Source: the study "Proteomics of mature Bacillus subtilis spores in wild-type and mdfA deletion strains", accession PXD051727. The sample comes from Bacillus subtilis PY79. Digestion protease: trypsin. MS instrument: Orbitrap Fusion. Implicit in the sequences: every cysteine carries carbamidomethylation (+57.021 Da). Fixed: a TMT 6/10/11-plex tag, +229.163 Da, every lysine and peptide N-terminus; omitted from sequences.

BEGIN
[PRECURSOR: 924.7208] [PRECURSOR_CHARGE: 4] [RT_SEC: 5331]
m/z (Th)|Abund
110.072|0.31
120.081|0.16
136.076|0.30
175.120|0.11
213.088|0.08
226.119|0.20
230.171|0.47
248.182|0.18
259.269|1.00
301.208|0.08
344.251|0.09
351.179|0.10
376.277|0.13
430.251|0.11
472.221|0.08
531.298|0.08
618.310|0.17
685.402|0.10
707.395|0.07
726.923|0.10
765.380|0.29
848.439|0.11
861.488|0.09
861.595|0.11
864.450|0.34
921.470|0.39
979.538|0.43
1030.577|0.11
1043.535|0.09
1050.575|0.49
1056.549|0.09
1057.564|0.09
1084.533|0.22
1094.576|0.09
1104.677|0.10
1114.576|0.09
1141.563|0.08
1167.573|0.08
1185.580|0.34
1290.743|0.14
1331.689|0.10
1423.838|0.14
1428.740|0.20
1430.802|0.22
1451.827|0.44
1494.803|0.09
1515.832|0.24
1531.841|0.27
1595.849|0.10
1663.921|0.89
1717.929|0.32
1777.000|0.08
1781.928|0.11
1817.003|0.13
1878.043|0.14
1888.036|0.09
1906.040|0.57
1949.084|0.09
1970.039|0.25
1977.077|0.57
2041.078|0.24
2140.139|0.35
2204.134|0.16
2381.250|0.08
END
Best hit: AETM[+15.9949]FSVFKPDIEAYPSGHAFFM[+15.9949]QSVLR - highly likely
Formula: C164[13C]8H257N37[15N]2O47S2 | Intensity explained: 54% | Bonds covered: 10 of 27 | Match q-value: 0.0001 | From protein: Uncharacterized protein YyaL (yyaL, P37512) | Residues: 571-598 | Organism: Bacillus subtilis | Residues the ladder does not order: M4-K9, P10-E13, P16-H19, F21-L27
Fragment annotation: immonium H = 110.072 | immonium F = 120.081 | immonium Y = 136.076 | y1 = 175.120 | cleaved tag = 230.171 | b1 = 301.208 | b2 = 430.251 | b3 = 531.298 | y6-CH4SO = 685.402 | b6-CH4SO = 848.439 | y8-CH4SO = 979.538 | y8 = 1043.535 | y9-CH4SO = 1050.575 | b8-CH4SO = 1094.576 | y9 = 1114.576 | y12-CH4SO = 1331.689 | y13-CH4SO = 1428.740 | b9-CH4SO = 1451.827 | b9 = 1515.832 | b10-NH3 = 1595.849 | b11-CH4SO = 1663.921 | b12-CH4SO = 1777.000 | b13-CH4SO = 1906.040 | b13 = 1970.039 | b14-CH4SO = 1977.077 | b14 = 2041.078 | b15-CH4SO = 2140.139 | b15 = 2204.134 | b18-CH4SO = 2381.250
Looks chimeric with: DSWFVGYTPQYTAAVWTGM[+15.9949]GENEAGKK [z=4] - y1 = 376.277 | b3 = 618.310 | b4 = 765.380 | y4 = 861.595 | b5 = 864.450 | b6 = 921.470 | b7 = 1084.533 | y6 = 1104.677 | b8 = 1185.580 | y8 = 1290.743 | y10 = 1494.803 | y12 = 1781.928